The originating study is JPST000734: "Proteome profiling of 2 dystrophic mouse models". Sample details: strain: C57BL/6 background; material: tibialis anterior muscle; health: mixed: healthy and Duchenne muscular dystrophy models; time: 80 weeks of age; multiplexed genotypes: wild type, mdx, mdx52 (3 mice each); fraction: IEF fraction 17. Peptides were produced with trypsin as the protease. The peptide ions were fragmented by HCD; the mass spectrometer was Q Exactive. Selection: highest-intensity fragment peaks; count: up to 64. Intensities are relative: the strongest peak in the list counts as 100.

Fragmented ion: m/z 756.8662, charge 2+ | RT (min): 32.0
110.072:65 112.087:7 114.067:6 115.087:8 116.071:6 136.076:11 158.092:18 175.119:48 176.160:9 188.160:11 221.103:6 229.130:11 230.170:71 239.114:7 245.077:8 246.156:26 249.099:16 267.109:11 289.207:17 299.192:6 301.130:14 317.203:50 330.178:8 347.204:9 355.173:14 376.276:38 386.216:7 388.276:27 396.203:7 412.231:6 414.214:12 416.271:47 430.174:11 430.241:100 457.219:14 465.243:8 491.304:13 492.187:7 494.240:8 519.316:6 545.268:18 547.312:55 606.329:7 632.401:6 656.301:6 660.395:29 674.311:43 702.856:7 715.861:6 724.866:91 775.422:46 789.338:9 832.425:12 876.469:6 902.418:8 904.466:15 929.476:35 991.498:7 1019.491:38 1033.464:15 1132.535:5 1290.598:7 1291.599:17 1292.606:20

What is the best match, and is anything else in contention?
(tmt)-SVMIDEDM(ox)TAR, firm, 99%

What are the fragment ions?
175.119	y1
246.156	y2
347.204	y3
494.240	y4
317.203	b1
416.271	b2
547.312	b3
660.395	b4
775.422	b5
904.466	b6
1019.491	b7
158.092	y1-NH3
229.130	y2-NH3
330.178	y3-NH3
430.241	y4-CH4SO
545.268	y5-CH4SO
674.311	y6-CH4SO
789.338	y7-CH4SO
902.418	y8-CH4SO
1033.464	y9-CH4SO
1132.535	y10-CH4SO
289.207	a1
388.276	a2
519.316	a3
632.401	a4
876.469	a6
991.498	a7
724.866	precursor-CH4SO++
112.087	Imm-R-NH3
230.170	whole tag

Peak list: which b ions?
b1, b2, b3, b4, b5, b6 and b7.

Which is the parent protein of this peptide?
Scaffold protein ILK (Ilk, O55222), residues 324 to 334.

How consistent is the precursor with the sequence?
Theoretical m/z 756.8654; mass error +1.0 ppm.